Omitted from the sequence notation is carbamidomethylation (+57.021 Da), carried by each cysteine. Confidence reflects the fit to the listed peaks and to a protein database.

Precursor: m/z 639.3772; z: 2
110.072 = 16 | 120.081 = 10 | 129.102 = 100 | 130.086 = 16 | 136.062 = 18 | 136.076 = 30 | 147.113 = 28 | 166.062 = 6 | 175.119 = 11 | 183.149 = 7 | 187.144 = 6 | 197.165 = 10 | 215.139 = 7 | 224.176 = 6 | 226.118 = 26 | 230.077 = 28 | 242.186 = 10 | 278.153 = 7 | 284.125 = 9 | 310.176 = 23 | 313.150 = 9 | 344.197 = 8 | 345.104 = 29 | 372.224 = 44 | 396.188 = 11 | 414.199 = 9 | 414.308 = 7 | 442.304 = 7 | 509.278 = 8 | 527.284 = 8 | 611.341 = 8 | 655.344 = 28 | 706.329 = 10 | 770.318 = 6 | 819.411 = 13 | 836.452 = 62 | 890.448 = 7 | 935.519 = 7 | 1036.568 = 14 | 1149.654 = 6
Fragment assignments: [(147.113, "y_1 +K"), (310.176, "y_2 +Y"), (611.341, "y_5 +STI"), (836.452, "y_7 +PQ"), (935.519, "y_8 +V"), (1036.568, "y_9 +T"), (1149.654, "y_10 +L"), (242.186, "b_2 +KL"), (442.304, "b_4 +TV"), (129.102, "y_1-H2O"), (130.086, "y_1-NH3"), (224.176, "b_2-H2O"), (414.308, "a_4"), (313.150, "int. PQS"), (414.199, "int. PQST"), (527.284, "int. PQSTI"), (136.076, "immonium Y")]
Rank 1: KLTVPQSTIYK (prob. 99%)
Monoisotopic mass: 1276.7391 Da | Precursor mass error: +0.6 ppm | Intensity explained: 52% | Backbone bonds with an ion: 7 of 10 | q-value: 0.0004 | Order not shown by the fragments: P5-Q6, S7-I9

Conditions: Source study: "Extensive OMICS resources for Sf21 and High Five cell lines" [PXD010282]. The study covers Spodoptera frugiperda and Trichoplusia ni. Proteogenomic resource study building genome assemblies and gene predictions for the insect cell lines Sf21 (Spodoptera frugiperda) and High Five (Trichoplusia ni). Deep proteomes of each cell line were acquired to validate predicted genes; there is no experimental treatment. Recorded for this sample: strain: Sf21; material: cells; extract: tryptic peptides, high pH reversed-phase prefractionated; method: MaxQuant Andromeda peak list, HCD FTMS. The digestion used trypsin. Peaks come from MaxQuant's processed lists, in which most multiply charged fragments are given as 1+.